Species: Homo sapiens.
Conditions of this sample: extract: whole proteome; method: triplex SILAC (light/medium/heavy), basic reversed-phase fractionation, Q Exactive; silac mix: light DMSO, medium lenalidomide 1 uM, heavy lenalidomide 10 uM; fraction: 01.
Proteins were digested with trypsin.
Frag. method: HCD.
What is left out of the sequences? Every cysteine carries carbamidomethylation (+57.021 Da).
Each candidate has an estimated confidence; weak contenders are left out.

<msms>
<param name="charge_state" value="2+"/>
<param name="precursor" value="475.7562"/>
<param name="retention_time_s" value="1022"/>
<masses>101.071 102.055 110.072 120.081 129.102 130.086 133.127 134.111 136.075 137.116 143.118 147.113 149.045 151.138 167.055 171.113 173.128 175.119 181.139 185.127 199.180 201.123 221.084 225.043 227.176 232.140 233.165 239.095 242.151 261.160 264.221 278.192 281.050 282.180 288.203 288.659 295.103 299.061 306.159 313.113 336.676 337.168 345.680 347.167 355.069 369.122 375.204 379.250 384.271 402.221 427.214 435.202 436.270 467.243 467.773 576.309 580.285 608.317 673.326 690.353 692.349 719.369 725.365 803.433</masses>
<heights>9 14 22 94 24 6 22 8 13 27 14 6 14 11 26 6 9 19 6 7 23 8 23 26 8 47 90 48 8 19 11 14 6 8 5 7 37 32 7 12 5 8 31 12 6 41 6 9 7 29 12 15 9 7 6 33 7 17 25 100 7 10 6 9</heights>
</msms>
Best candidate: FLNTKDGR - almost certain, 99%
PTMs: none | Chemical formula: C41H67N13O13 | Calculated monoisotopic mass: 949.4981 Da | Precursor error: -0.3 ppm | Bonds covered: 6 of 7 | Protein's organism: Homo sapiens
Assigned peaks: {"120.081": "Imm-F", "175.119": "y1", "232.140": "y2", "233.165": "a2", "261.160": "b2", "288.659": "y5^2", "336.676": "y6-H2O^2", "337.168": "y6-NH3^2", "345.680": "y6^2", "347.167": "y3", "375.204": "b3", "402.221": "y7^2", "467.243": "p-NH3^2", "576.309": "y5", "673.326": "y6-NH3", "690.353": "y6", "719.369": "b6", "803.433": "y7"}